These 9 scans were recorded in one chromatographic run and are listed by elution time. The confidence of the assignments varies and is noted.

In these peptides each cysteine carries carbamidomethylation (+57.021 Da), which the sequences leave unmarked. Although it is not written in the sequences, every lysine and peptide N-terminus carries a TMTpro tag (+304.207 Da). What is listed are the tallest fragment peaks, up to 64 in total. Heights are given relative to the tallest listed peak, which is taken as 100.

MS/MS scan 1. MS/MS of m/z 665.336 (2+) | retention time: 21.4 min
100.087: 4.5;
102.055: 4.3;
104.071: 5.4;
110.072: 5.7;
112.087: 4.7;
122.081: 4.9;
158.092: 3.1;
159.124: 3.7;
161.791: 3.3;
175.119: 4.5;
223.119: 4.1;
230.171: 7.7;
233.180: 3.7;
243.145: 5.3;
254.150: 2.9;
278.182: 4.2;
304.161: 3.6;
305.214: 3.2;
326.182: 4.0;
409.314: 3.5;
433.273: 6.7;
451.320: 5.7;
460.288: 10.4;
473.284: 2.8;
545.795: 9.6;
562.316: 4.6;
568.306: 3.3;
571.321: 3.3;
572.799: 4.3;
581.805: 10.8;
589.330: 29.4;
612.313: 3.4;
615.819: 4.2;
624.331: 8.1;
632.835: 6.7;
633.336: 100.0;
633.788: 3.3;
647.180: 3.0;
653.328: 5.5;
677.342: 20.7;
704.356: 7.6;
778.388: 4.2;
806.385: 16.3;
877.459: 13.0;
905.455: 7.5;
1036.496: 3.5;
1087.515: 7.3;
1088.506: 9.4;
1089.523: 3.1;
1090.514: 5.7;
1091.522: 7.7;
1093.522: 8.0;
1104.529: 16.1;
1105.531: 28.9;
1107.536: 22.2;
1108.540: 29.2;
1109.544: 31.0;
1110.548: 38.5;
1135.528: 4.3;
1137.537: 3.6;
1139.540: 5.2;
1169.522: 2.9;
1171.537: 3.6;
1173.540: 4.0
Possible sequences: not identified

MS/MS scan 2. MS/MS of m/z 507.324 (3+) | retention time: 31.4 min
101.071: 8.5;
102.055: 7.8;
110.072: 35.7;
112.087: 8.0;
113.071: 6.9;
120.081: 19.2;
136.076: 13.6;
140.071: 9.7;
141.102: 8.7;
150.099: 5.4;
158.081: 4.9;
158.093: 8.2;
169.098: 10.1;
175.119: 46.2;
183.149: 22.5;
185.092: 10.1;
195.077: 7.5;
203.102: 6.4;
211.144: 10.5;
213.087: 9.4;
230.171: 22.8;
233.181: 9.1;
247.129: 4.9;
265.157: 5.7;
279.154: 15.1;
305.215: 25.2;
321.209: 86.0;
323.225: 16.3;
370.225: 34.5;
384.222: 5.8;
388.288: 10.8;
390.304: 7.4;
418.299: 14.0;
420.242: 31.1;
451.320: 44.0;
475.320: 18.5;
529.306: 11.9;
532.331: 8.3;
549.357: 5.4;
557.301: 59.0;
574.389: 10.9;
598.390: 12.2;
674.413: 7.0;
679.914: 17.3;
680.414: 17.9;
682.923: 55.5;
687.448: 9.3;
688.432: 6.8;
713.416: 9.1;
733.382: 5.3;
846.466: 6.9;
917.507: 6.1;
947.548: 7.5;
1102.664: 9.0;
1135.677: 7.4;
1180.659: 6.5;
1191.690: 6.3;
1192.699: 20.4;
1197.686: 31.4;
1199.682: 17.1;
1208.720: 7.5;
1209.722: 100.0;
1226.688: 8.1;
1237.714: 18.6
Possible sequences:
#1 IGVNQPKR [0.65]
What each peak is: 101.07 (imm. Q); 112.09 (imm. R-NH3); 158.09 (y1-NH3); 175.12 (y1); 305.22 (tag ion); 390.30 (a1); 418.30 (b1); 475.32 (b2); 574.39 (b3); 687.45 (y3-NH3); 688.43 (b4); 1102.66 (y7)

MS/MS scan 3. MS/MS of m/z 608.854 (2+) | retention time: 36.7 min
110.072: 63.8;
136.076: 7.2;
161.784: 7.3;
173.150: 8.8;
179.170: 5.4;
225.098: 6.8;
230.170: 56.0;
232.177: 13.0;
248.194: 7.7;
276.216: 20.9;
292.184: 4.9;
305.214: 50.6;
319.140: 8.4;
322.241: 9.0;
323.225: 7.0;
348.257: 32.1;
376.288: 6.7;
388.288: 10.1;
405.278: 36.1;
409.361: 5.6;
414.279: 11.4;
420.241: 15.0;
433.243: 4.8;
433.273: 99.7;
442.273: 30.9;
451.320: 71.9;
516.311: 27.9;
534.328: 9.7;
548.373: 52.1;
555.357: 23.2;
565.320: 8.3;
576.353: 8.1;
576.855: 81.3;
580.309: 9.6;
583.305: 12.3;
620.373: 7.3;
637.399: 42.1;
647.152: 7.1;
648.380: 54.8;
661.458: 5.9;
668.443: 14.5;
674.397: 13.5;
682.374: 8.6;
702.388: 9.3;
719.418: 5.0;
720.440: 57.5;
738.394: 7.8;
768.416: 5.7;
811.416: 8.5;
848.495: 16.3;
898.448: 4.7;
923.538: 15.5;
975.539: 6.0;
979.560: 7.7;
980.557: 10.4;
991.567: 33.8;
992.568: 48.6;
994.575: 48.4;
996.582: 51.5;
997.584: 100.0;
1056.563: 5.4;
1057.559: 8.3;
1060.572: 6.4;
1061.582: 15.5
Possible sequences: unassigned

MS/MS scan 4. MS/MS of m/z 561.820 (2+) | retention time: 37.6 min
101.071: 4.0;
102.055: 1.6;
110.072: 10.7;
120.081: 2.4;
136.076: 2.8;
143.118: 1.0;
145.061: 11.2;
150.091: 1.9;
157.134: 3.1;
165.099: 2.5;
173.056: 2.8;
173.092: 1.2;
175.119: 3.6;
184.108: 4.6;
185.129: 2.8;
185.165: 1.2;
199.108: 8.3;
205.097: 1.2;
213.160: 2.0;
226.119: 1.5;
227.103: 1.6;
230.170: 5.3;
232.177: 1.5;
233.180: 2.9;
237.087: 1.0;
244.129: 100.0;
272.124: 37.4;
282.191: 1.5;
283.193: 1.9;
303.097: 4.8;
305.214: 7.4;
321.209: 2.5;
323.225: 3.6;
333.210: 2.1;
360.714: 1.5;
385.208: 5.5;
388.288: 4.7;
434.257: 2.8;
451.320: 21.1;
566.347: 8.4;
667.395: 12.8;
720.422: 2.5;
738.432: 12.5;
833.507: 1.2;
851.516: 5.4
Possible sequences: unassigned

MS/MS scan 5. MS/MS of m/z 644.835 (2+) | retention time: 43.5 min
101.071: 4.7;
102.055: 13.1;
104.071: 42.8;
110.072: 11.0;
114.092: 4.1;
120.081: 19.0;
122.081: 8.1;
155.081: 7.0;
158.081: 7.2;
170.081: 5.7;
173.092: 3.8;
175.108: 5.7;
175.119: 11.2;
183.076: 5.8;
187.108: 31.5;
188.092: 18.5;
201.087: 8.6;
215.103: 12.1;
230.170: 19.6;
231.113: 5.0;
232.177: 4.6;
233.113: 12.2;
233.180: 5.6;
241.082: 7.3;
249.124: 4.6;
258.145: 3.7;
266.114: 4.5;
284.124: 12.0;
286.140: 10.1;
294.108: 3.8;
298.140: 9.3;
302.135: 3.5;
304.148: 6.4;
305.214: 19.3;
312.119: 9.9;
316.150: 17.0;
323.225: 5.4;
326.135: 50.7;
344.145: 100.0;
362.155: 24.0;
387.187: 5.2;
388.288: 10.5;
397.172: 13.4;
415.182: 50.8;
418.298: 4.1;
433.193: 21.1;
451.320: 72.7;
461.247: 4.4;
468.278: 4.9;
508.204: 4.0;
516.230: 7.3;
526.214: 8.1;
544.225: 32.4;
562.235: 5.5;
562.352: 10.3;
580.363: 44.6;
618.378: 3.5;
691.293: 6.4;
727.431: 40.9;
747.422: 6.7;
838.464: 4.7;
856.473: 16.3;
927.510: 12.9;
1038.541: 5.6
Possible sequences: unknown

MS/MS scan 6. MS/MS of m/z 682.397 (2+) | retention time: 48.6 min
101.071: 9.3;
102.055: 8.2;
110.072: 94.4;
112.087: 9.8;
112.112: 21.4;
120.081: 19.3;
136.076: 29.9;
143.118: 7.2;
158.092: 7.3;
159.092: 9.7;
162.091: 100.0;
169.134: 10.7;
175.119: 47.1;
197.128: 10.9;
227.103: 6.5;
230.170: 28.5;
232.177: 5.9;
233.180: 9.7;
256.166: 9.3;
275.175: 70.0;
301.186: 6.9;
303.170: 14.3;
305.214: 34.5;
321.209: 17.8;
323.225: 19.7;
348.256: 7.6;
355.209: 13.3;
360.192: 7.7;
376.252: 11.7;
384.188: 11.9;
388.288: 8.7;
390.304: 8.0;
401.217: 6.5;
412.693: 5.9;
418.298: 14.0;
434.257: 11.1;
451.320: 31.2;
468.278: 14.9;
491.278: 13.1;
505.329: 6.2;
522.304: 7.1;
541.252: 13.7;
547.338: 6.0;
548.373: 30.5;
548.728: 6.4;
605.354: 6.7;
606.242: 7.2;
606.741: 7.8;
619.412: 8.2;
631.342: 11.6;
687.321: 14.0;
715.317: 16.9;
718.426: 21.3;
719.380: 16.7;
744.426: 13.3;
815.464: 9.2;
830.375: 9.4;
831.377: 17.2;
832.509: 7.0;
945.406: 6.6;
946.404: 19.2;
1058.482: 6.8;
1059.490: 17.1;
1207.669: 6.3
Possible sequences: unknown

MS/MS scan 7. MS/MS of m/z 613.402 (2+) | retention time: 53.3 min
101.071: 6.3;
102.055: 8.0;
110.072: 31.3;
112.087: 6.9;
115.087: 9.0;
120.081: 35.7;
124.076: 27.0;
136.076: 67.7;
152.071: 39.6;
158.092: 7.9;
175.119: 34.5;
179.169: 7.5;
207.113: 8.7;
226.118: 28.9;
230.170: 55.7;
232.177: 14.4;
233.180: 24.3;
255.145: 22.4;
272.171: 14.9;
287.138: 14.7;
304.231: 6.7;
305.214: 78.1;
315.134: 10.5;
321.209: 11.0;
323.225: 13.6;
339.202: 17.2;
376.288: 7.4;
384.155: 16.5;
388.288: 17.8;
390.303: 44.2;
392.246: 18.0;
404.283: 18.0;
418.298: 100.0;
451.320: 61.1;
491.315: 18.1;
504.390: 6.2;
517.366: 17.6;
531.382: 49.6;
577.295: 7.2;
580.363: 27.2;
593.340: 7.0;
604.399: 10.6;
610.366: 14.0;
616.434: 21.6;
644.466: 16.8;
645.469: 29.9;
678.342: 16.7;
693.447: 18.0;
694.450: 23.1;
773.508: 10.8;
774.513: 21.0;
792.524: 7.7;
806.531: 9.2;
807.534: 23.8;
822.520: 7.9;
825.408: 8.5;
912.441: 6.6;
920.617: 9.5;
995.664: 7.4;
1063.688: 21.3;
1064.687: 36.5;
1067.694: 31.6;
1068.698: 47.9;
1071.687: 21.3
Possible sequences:
#1 VLVPQIPR [0.65]
What each peak is: 101.07 (imm. Q); 112.09 (imm. R-NH3); 158.09 (y1-NH3); 175.12 (y1); 255.15 (y2-NH3); 272.17 (y2); 305.21 (tag ion); 376.29 (a1); 404.28 (b1); 517.37 (b2); 593.34 (y5-NH3); 604.40 (parent-H2O^2); 610.37 (y5); 616.43 (b3); 822.52 (y7)

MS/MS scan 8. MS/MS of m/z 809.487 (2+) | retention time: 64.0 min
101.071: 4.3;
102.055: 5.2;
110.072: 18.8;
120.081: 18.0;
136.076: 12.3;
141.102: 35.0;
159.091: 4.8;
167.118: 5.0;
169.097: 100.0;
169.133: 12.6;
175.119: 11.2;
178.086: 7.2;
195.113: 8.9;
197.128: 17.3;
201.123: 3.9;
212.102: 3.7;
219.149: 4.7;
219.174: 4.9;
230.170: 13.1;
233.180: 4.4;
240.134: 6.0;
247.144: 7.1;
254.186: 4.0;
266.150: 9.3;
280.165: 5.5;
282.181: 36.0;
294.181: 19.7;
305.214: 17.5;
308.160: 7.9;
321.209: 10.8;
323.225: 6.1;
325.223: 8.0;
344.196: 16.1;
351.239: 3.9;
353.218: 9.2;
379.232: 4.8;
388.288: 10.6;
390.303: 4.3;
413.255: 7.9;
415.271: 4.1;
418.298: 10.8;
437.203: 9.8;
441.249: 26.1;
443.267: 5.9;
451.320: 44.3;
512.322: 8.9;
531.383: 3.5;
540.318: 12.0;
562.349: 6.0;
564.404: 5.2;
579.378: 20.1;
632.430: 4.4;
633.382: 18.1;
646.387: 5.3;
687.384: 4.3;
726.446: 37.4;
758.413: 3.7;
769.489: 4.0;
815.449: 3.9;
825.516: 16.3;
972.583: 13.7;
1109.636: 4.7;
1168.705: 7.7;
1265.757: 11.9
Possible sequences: unknown

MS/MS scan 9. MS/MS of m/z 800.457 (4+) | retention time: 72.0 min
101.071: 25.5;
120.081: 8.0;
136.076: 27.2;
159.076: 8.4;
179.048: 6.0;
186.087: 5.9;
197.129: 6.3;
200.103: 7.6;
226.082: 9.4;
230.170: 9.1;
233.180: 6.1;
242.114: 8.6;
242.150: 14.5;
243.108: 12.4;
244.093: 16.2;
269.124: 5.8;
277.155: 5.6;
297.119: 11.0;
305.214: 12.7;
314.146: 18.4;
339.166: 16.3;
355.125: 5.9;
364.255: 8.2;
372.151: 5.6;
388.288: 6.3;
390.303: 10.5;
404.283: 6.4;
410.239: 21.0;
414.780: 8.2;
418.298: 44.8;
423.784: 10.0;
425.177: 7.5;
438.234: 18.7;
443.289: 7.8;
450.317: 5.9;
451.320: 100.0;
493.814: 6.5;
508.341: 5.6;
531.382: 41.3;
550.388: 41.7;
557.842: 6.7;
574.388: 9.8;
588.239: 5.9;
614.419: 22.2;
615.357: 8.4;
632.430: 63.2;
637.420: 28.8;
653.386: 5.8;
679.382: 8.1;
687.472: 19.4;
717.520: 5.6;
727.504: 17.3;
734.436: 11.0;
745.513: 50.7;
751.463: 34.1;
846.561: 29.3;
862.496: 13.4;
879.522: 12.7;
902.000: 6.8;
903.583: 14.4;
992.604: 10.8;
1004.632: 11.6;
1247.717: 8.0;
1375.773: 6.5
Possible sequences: unidentified

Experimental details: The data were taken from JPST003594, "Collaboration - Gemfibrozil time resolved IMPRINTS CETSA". This one is from Homo sapiens. PC3 cells treated with gemfibrozil or DMSO, heat-challenged at several temperatures, soluble proteins digested, TMT16 labelled and pooled per temperature, fractionated offline, analysed on a Q Exactive. Protease: trypsin. The spectra come from Q Exactive, and fragmentation was by HCD.